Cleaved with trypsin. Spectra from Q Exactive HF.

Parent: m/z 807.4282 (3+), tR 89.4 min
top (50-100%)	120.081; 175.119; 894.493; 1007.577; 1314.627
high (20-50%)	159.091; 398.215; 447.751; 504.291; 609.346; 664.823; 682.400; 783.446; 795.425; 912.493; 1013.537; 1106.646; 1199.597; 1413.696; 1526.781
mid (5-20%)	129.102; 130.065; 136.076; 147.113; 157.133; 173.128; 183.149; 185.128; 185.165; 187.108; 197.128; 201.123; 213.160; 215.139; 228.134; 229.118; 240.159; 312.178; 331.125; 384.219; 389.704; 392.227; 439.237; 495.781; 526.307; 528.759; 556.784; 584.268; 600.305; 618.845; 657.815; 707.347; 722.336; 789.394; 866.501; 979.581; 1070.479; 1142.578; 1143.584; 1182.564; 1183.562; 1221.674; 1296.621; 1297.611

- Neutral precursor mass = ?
  2419.263 Da, obtained as 3 × (m/z − 1.00728).

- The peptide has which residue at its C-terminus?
  Arginine [R].

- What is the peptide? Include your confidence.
  GRAPLNWVLVN[Deamidated]GETETGVTLHR [confident, 99%]

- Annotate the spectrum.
  y12 = 1314.627, b8 = 894.493, b9 = 1007.577, y1 = 175.119, b7 = 795.425, y13 = 1413.696, y7 = 783.446, b8(2+) = 447.751, b9(2+) = 504.291, immonium W = 159.091, y9 = 1013.537, y6 = 682.400, b6 = 609.346, y14 = 1526.781, b10 = 1106.646, y11 = 1199.597, y8 = 912.493, b7(2+) = 398.215, y4 = 526.307, y13(2+) = 707.347, int VL-CO = 185.165, b8-NH3(2+) = 439.237, int VT = 201.123, y12(2+) = 657.815, int VL = 213.160, int TL = 215.139, b9-NH3(2+) = 495.781, b7-NH3(2+) = 389.704, y12-NH3 = 1297.611, int VT-CO = 173.128, y11(2+) = 600.305, y11-NH3 13C = 1183.562, y12-H2O = 1296.621, int LN = 228.134, y2 = 312.178, y7(2+) = 392.227, y10 13C = 1143.584, a9 = 979.581, a8 = 866.501, b11 = 1221.674, y11-NH3 = 1182.564, y10 = 1142.578, int TL-H2O = 197.128

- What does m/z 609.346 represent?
  The ion observed at m/z 609.346 is b6. It represents the first 6 residues (GRAPLN), charge 1+.

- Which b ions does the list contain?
  b6, b7, b8, b9, b10 and b11.

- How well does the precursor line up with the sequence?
  From the calculated m/z, 807.4275, an error of +0.8 ppm follows.

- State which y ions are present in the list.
  y1, y2, y4, y6, y7, y8, y9, y10, y11, y12, y13 and y14.